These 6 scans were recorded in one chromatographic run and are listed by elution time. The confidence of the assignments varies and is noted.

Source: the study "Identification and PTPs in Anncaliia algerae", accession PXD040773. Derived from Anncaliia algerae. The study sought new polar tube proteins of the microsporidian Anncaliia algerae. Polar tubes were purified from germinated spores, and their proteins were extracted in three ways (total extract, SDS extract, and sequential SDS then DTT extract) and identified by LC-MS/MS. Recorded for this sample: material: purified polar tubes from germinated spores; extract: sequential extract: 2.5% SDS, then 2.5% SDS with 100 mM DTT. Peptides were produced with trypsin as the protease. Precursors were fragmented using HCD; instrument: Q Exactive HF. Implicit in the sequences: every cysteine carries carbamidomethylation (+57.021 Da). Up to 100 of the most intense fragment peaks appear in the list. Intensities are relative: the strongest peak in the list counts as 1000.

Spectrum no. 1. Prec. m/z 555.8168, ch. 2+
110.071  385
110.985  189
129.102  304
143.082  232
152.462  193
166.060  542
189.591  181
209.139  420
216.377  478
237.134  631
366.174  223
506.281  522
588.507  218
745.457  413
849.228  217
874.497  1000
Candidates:
* VHEGLSVLTR (0.90)
Precursor mass error: -0.2 ppm; Matched intensity: 58%; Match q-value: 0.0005; Source protein: GHMP kinase N-terminal domain-containing protein (H312_03433, A0A059EWR6); Organism: Anncaliia algerae
Peak labels: 745.457 y7, 874.497 y8, 506.281 y9(2+), 237.134 b2, 366.174 b3, 209.139 a2, 110.071 Imm-H

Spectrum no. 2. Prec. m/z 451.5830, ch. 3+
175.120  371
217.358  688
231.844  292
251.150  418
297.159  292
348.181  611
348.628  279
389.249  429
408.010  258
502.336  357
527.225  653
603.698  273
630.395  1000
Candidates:
* LHEM(+15.99)PVQITIR (0.99)
Precursor mass error: -0.8 ppm; Matched intensity: 55%; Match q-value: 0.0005; Source protein: 40S ribosomal protein S3 (H312_02565, A0A059EYZ1); Organism: Anncaliia algerae
Peak labels: 175.120 y1, 389.249 y3, 502.336 y4, 630.395 y5, 251.150 b2, 527.225 b4

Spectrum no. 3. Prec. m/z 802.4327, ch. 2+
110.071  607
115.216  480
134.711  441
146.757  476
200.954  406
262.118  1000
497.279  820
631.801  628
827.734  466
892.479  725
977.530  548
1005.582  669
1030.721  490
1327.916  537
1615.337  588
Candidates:
* FNVTHLYTAPTAIR (0.60)
Peak labels: 892.479 y8, 1005.582 y9, 262.118 b2, 110.071 Imm-H

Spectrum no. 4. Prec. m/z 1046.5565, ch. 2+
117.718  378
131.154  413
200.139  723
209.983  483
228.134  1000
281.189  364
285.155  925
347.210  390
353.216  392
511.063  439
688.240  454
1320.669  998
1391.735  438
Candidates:
* NIGLGFVAPQTAINGTYIDK (0.60)
Peak labels: 1320.669 y12, 1391.735 y13, 228.134 b2, 285.155 b3, 200.139 a2

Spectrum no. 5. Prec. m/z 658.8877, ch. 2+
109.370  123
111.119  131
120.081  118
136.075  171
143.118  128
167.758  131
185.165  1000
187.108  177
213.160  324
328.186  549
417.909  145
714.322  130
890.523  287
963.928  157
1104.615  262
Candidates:
* LVDVSTIESLIK (0.90)
Precursor mass error: +0.7 ppm; Matched intensity: 68%; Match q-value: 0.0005; Source protein: RRM domain-containing protein (H312_03326, A0A059EWI9); Organism: Anncaliia algerae
Peak labels: 890.523 y8, 1104.615 y10, 213.160 b2, 328.186 b3, 185.165 a2, 187.108 int VS

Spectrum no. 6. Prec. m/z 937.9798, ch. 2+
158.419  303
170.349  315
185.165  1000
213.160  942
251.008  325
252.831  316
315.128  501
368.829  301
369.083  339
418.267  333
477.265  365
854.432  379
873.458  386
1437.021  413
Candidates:
* LVADQFYAIETFATTGK (0.60)
Peak labels: 477.265 y5, 854.432 y8, 213.160 b2, 185.165 a2, 315.128 int ADQ